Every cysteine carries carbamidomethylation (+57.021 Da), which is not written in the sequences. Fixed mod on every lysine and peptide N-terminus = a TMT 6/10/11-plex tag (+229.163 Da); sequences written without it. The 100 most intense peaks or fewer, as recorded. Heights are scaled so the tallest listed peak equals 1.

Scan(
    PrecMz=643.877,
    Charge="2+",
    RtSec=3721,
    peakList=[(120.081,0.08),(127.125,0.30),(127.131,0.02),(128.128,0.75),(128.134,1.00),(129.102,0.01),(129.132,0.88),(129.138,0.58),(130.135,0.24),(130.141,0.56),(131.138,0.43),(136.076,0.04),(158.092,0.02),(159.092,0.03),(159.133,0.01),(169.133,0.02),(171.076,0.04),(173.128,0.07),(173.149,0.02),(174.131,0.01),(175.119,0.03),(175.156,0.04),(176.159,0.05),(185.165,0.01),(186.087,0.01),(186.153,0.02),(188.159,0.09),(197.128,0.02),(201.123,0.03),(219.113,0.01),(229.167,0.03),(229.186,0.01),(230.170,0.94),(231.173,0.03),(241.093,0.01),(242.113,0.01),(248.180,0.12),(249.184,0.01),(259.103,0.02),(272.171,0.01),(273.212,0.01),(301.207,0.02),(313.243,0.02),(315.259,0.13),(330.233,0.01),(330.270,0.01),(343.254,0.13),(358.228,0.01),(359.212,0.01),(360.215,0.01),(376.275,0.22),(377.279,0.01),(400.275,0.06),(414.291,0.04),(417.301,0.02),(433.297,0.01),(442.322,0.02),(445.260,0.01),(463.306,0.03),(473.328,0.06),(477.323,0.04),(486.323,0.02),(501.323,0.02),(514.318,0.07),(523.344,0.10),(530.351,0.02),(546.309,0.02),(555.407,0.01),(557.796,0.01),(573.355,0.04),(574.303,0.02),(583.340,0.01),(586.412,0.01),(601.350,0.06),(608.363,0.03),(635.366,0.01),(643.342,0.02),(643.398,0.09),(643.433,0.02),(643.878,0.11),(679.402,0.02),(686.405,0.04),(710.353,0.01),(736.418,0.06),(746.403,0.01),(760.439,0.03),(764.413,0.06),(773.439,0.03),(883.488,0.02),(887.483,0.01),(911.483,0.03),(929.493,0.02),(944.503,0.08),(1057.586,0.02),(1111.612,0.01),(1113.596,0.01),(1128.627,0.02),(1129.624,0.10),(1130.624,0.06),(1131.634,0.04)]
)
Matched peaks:
ion	m/z
y1	376.275
y2	523.344
y3	686.405
y4	773.439
y5	887.483
y6	944.503
b1	343.254
b2	400.275
b3	514.318
b4	601.350
b5	764.413
b6	911.483
b4-H2O	583.340
b5-H2O	746.403
a1	315.259
a3	486.323
a4	573.355
a5	736.418
a6	883.488
p-NH3++	635.366
p++	643.878
int(GNS-H2O)	241.093
int(GNS)	259.103
imm. F	120.081
imm. Y	136.076
whole tag	230.170
reporter ion	127.125
reporter ion	127.131
reporter ion	128.128
reporter ion	128.134
reporter ion	129.132
reporter ion	129.138
reporter ion	130.135
reporter ion	130.141
reporter ion	131.138
whole tag M+1	231.173
y1 M+1	377.279
Candidate sequences: {"IGNSYFK": "99%"}
PTMs: only the fixed ones
Matched intensity: 81%
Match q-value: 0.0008
Protein's organism: Mus musculus

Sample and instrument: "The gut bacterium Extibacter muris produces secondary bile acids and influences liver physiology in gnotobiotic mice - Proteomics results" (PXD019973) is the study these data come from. Species of origin: Mus musculus. Sample details: material: liver. Protein digestion was performed with trypsin. Mass spectrometer used: Q Exactive HF.